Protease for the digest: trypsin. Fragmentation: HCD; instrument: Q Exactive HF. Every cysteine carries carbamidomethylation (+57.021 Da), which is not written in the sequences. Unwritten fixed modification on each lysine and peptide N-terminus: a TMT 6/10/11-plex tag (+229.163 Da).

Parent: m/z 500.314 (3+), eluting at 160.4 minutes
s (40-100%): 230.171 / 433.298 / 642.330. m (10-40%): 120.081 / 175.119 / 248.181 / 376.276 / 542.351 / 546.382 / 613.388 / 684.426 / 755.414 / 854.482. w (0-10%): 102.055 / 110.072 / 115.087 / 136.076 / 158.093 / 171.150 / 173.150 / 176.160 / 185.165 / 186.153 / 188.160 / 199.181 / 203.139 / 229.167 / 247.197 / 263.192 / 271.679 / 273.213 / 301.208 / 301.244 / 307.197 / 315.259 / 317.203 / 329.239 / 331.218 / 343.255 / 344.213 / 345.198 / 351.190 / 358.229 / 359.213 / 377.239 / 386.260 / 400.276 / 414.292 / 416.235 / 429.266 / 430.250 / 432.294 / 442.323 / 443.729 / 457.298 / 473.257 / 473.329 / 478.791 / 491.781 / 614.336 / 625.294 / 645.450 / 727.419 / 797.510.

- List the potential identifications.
  1. EGPELVVLGK - high

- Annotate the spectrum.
  tag ion = 230.171, y2+ = 433.298, b4+ = 642.330, y1+ = 376.276, b5+ = 755.414, y3+ = 546.382, y8++ = 542.351, b6+ = 854.482, b2+ = 416.235, b1+ = 359.213, y4+ = 645.450, a4+ = 614.336, a5+ = 727.419, a1+ = 331.218, immonium E = 102.055

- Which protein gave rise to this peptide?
  Electron transfer flavoprotein alpha/beta-subunit N-terminal domain-containing protein (EHUX00137_LOCUS6474, A0A7S3W3V7), residues 137 to 146.